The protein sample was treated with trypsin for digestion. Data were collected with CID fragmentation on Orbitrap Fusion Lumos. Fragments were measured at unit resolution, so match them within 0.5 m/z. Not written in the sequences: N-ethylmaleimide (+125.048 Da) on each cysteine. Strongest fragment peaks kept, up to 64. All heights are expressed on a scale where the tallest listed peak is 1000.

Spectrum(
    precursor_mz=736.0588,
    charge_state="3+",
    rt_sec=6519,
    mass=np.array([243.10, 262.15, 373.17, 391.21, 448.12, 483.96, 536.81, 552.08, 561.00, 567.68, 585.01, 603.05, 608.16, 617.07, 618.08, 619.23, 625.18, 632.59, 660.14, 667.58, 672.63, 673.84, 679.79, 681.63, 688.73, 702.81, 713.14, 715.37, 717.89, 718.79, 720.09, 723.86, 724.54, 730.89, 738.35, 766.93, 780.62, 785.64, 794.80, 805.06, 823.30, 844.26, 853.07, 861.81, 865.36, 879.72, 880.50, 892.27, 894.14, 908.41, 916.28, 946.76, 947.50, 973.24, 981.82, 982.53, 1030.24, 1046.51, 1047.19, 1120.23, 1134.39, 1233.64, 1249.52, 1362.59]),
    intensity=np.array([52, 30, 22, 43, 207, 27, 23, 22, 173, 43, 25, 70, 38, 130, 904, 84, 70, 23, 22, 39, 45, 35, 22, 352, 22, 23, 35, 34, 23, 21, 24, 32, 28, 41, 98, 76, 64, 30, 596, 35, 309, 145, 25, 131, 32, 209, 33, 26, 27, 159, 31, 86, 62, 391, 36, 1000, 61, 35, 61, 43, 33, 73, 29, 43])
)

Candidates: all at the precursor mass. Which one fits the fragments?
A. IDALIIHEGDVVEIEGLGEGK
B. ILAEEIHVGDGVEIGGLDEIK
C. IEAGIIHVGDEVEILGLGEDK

Choice C, IEAGIIHVGDEVEILGLGEDK.

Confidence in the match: confident
Peaks accounted for: y2 = 262.15, y4 = 448.12, y5 = 561.00, y6 = 618.08, y8 = 844.26, y9 = 973.24, y10++ = 536.81, y16++ = 861.81, y18++ = 946.76, y19++ = 982.53, b5 = 483.96, b11 = 1134.39, b11++ = 567.68, b12 = 1233.64, b12++ = 617.07, b13 = 1362.59, b13++ = 681.63, b14++ = 738.35, b15++ = 794.80, b16++ = 823.30, b17++ = 879.72, b18++ = 908.41, y7-H2O = 713.14, y6 13C = 619.23